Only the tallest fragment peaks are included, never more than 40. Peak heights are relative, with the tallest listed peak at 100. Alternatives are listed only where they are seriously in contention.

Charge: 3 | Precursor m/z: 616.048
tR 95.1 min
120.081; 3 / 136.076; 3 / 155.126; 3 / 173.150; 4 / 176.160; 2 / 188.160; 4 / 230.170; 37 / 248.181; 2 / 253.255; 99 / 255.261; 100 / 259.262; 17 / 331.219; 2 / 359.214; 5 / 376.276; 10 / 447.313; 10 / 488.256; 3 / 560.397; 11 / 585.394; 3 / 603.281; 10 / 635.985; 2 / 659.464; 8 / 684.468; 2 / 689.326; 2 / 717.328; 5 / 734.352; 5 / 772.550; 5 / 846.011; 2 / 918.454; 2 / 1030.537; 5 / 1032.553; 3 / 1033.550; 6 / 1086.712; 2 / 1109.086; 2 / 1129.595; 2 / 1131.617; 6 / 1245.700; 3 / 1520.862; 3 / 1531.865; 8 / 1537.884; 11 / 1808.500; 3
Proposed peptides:
- (tmt)-EEDNK(tmt)LVLAK(tmt) (secure)
Molecular formula: C74[13C]12H147N16[15N]3O24 | Calculated monoisotopic mass: 1845.1180 Da | Cleavages seen: 9 of 9 | Protein's organism: Mytilus galloprovincialis | Precursor neutral mass: 1845.122 Da | Residues the ladder does not order: none
Interpreted peaks: 376.276: y_1, 447.313: y_2, 560.397: y_3, 659.464: y_4, 772.550: y_5, 359.214: b_1, 488.256: b_2, 603.281: b_3, 717.328: b_4, 331.219: a_1, 689.326: a_4, 230.170: cleaved tag

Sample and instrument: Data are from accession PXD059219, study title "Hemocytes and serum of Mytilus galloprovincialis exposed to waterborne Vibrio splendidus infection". The specimen is from Mytilus galloprovincialis. Conditions of this sample: run type: fraction series; material: hemocytes; tmt mix: 5 control and 5 Vibrio splendidus infected pools; fraction: high pH fraction 5. The digest was prepared with trypsin. Spectra from LTQ Orbitrap Elite.